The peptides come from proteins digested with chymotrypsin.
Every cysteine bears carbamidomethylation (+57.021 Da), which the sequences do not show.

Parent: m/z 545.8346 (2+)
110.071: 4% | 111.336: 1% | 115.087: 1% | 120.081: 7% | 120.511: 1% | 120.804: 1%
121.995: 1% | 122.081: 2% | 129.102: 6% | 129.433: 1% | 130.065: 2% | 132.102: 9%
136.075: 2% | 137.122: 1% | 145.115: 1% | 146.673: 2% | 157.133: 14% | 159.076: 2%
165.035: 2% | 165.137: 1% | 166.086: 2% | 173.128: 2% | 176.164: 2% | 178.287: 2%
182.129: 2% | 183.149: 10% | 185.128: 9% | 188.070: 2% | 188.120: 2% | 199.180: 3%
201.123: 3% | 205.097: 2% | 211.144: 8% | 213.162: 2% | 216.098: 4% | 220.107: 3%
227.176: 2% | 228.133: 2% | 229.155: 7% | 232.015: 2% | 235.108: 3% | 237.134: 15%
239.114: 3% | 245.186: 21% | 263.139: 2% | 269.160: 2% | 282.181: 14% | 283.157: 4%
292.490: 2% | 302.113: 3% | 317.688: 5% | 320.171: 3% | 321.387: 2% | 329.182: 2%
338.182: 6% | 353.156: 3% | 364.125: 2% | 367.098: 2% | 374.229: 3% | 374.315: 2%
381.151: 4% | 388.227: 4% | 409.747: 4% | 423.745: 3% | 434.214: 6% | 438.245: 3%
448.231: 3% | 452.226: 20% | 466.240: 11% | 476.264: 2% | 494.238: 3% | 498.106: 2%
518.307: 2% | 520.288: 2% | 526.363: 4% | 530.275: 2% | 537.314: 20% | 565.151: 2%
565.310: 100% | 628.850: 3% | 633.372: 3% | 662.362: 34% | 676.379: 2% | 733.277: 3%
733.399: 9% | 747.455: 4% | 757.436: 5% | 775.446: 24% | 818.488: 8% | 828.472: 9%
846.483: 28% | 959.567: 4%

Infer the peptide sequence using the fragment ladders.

Since the precursor at m/z 545.8346 has charge 2+, its neutral mass is 1089.655 Da.

y series, C-terminal residue first, counted from water plus a proton (19.018):
y1 132.102: +113.084 = L/I
y2 245.186: +113.084 = L/I
y ion 526.363: +281.177 = unidentified residues
From: last y ion; to: whole peptide (MH+); difference: 564.30 = unidentified residues

b-ion ladder, read starting at the N-terminus, from a single proton (1.007):
b2 237.134: +236.127 = possibly H + V
b3 338.182: +101.048 = T
b4 452.226: +114.044 = N
b5 565.310: +113.084 = L/I
b6 662.362: +97.052 = P
b7 775.446: +113.084 = L/I
b8 846.483: +71.037 = A
b9 959.567: +113.084 = L/I
Between the last b ion and the whole peptide (MH+ - H2O): 113.08 = L/I

That gives <236.127>TNLPLALL; these steps do not settle the rest. Each L may be isoleucine.

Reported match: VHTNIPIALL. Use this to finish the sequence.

Gap 236.127 -> VH (236.127)
Its calculated mass is 1089.655 Da, and the precursor gives 1089.655.

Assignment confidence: 99%
Peak identities: 132.102 = y1; 245.186 = y2; 526.363 = y5; 237.134 = b2; 338.182 = b3; 452.226 = b4; 565.310 = b5; 283.157 = b5(2+); 662.362 = b6; 775.446 = b7; 388.227 = b7(2+); 846.483 = b8; 423.745 = b8(2+); 959.567 = b9; 227.176 = y2-18; 320.171 = b3-18; 434.214 = b4-18; 757.436 = b7-18; 828.472 = b8-18; 537.314 = a5; 747.455 = a7; 818.488 = a8; 157.133 = IA-28 internal; 183.149 = IP-28 internal; 185.128 = IA internal; 211.144 = IP internal; 216.098 = TN internal; 228.133 = NI internal; 239.114 = HT internal; 282.181 = PIA internal; 329.182 = TNI internal; 353.156 = HTN internal; 466.240 = HTNI internal; 110.071 = imm(H)